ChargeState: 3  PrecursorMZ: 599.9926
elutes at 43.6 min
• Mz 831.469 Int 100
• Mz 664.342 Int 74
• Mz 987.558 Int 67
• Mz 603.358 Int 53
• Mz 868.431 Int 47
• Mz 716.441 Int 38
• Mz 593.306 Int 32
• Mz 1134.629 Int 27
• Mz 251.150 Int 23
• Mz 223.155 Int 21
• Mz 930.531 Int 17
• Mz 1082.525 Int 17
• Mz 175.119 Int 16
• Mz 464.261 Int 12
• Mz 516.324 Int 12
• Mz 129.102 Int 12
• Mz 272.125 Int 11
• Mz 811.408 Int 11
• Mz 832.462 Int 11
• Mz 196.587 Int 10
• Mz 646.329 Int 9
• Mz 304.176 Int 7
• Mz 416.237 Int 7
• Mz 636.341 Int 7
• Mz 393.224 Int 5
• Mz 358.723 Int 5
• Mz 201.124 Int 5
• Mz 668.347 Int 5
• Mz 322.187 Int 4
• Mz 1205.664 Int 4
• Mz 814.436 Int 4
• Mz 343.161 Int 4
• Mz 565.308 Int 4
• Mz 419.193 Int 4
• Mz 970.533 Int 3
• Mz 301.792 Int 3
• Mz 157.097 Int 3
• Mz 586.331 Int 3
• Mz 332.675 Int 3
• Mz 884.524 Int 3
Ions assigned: 175.12 [y1]; 516.32 [y4]; 603.36 [y5]; 716.44 [y6]; 358.72 [y6^2+]; 831.47 [y7]; 416.24 [y7^2+]; 930.53 [y8]; 987.56 [y9]; 1134.63 [y10]; 1205.66 [y11]; 251.15 [b2]; 322.19 [b3]; 393.22 [b4]; 464.26 [b5]; 593.31 [b6]; 664.34 [b7]; 332.68 [b7^2+]; 811.41 [b8]; 868.43 [b9]; 1082.53 [b11]; 586.33 [y5-NH3]; 814.44 [y7-NH3]; 970.53 [y9-NH3]; 304.18 [b3-H2O]; 646.33 [b7-H2O]; 223.16 [a2]; 565.31 [a6]; 129.10 [GV-CO internal]; 157.10 [GV internal]; 201.12 [IS internal]; 272.13 [AAE internal]; 343.16 [AAAE internal]; 419.19 [AEAF internal]
Peptide matches:
* HLAAAEAFGVDISNVKR (prob. 0.99)
Modified residues: none
Mass error: +1.5 ppm
Intensity explained: 95%
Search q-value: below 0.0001
Protein: hydroxyacid-oxoacid transhydrogenase (SMACR_00662, A0A8S8ZY61)
Species: Sordaria macrospora
Precursor neutral mass: 1796.956 Da
Order not shown by the fragments: H1-L2, N14-K16

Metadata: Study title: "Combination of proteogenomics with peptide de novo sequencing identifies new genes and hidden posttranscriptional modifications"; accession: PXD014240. Sample origin: Sordaria macrospora. The digesting enzyme was trypsin.